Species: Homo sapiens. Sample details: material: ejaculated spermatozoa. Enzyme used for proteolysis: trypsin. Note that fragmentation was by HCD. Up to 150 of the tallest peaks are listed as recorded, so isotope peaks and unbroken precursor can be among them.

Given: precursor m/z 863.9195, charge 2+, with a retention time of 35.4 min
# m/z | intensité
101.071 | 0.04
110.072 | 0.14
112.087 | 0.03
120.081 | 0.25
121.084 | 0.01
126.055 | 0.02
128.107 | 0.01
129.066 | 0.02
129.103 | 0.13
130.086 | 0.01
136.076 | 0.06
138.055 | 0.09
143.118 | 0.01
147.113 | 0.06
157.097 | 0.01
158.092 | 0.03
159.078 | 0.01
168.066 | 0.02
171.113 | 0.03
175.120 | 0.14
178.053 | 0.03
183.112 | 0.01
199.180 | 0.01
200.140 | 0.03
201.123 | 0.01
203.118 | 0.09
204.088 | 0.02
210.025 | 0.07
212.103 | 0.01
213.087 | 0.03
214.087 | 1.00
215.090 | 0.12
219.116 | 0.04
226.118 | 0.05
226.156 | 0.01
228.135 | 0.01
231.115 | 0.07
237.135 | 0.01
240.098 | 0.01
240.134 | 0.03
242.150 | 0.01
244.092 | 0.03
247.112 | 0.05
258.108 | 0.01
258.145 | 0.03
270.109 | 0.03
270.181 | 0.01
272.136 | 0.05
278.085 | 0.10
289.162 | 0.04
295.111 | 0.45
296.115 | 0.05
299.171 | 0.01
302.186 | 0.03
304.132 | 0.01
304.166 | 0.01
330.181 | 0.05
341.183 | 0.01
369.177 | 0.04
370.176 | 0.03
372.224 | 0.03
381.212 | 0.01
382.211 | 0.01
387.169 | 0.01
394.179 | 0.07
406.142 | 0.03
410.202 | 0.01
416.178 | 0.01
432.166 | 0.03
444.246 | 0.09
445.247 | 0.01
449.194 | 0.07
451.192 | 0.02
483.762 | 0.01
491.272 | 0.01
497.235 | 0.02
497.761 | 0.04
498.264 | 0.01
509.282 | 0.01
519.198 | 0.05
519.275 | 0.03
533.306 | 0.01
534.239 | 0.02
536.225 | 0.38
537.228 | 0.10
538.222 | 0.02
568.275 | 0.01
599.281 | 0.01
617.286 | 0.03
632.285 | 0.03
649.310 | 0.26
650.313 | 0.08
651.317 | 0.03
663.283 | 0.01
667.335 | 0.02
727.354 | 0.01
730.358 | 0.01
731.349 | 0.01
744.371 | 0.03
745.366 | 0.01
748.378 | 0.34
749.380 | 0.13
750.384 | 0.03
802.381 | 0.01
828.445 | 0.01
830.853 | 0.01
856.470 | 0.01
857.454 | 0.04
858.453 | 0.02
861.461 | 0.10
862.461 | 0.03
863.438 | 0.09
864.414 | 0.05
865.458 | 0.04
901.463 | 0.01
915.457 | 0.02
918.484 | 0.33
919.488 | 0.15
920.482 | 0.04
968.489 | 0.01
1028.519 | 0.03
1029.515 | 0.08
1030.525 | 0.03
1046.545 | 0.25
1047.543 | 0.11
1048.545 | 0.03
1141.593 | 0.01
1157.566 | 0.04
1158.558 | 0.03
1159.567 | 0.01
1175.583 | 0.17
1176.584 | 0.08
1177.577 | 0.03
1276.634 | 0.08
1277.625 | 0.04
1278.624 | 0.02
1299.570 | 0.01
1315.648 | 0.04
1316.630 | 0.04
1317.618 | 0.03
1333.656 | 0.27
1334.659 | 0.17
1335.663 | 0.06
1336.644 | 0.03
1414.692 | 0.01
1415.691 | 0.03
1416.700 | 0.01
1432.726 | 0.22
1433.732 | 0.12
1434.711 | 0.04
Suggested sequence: FM(+15.99)VGTEQGIVISC(+57.02)NR
Est. probability: 99%
Mods: oxidation on M2 and carbamidomethylation on C13; Molecular formula: C72H119N21O24S2; Precursor mass error: +3.8 ppm; Explained intensity: 63%; Backbone bonds with an ion: 13 of 14; Protein: Dynein axonemal intermediate chain 2 (DNAI2, Q9GZS0); Position in protein: 333-347; Neutral mass: 1725.824 Da; Order taken from the database: F1-M2
Annotated peaks:
ion	m/z
y1	175.120
y2	289.162
y3	449.194
y4	536.225
y5	649.310
y6	748.378
y7	861.461
y8	918.484
y9	1046.545
y10	1175.583
y11	1276.634
y12	1333.656
y12²⁺	667.335
y13	1432.726
b2	295.111
b3	394.179
y1-NH3	158.092
y2-NH3	272.136
y3-NH3	432.166
y4-NH3	519.198
y5-NH3	632.285
y6-NH3	731.349
y8-NH3	901.463
y9-NH3	1029.515
y10-H2O	1157.566
y12-H2O	1315.648
y12-NH3	1316.630
y13-NH3	1415.691
b2-CH4SO	231.115
b3-CH4SO	330.181
b5-H2O	534.239
b6-H2O	663.283
b9-CH4SO	915.457
int VG-CO	129.103
int GI-CO	143.118
int VG	157.097
int GT	159.078
int GI	171.113
int IS-H2O	183.112
int IS	201.123
int M(+15.99)V-CO	219.116
int EQ-H2O	240.098
int VGT-H2O	240.134
int M(+15.99)V	247.112
int EQ	258.108
int VGT	258.145
int GIV	270.181
int QGI	299.171
int M(+15.99)VG	304.132
int GTEQ	416.178
imm(Q)	101.071
imm(R-NH3)	112.087
imm(F)	120.081
imm(F)+i	121.084
b2+i	296.115
y4+i	537.228
y5+i	650.313
y5+2i	651.317
y6+i	749.380
y6+2i	750.384
y7+i	862.461
y8+i	919.488
y9-NH3+i	1030.525
y9+i	1047.543
y9+2i	1048.545
y10+i	1176.584
y12+i	1334.659
y12+2i	1335.663
y13-NH3+i	1416.700
y13+i	1433.732